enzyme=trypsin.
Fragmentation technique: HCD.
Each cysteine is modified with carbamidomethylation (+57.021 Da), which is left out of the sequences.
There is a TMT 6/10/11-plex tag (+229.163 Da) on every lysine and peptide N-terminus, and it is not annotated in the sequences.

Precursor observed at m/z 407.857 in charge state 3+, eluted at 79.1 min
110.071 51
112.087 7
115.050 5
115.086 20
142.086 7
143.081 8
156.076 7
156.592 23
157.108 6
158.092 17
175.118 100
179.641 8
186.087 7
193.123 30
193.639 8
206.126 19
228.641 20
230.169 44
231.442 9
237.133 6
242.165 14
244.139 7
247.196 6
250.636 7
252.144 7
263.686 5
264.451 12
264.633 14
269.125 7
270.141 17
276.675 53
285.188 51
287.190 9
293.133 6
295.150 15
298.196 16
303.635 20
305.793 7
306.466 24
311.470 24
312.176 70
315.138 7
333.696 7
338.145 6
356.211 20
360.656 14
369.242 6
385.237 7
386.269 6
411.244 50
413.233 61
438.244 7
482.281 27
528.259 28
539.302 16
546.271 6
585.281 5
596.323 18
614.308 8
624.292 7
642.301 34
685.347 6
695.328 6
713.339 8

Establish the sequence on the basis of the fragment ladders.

A neutral mass of 1220.549 Da follows from the precursor at m/z 407.857 with charge 3+.

y series, read from the C-terminus, starting from water plus a proton (19.018):
y1 175.118: +156.100 = R
y2 312.176: +137.058 = H
y3 411.244: +99.068 = V
y4 482.281: +71.037 = A
y5 539.302: +57.021 = G
y6 596.323: +57.021 = G
How far from the last y ion to MH+? 625.23 = a gap that this step does not resolve

What the steps support is [gap 625.23]GGAVHR; they leave the rest open.

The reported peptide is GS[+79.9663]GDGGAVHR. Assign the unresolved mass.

The gap of 625.23 is [+229.1629]-GS[+79.9663]GD, calculated 625.231.
Calculated mass 1220.550 Da; observed 1220.549 Da.

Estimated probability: 0.99
Interpreted peaks: 110.071 is Imm-H, 112.087 is Imm-R-NH3, 115.050 is internal GG, 156.592 is y2++, 157.108 is y1-H2O, 158.092 is y1-NH3, 175.118 is y1, 186.087 is internal GGA, 206.126 is y3++, 230.169 is cleaved tag, 237.133 is internal VH, 287.190 is b1, 295.150 is y2-NH3, 312.176 is y2, 356.211 is b2-H3PO4, 411.244 is y3, 413.233 is b3-H3PO4, 482.281 is y4, 528.259 is b4-H3PO4, 539.302 is y5, 585.281 is b5-H3PO4, 596.323 is y6, 642.301 is b6-H3PO4, 713.339 is b7-H3PO4